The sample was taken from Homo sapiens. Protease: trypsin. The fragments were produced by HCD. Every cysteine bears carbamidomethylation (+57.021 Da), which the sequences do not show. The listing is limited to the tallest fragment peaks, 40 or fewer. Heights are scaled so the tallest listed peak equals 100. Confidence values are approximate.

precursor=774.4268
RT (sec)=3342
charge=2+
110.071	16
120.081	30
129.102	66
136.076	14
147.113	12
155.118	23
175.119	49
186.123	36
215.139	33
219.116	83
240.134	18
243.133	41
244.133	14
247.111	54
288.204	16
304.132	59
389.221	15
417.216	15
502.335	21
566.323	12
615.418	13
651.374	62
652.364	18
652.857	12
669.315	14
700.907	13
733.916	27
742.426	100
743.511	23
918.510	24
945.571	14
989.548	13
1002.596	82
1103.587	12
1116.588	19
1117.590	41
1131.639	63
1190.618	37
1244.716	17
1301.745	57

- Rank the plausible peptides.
  M[Oxidation]VGLEGSDKLTILR (confidence 0.99)

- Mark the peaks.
  175.119: y1; 215.139: internal LT; 219.116: a2; 240.134: b3-64; 243.133: internal LE; 247.111: b2; 288.204: y2; 304.132: b3; 389.221: a4; 417.216: b4; 502.335: y4; 566.323: y10^2; 615.418: y5; 651.374: y12^2; 700.907: y13^2; 742.426: prec-64^2; 743.511: y6; 945.571: y8; 1002.596: y9; 1131.639: y10; 1244.716: y11; 1301.745: y12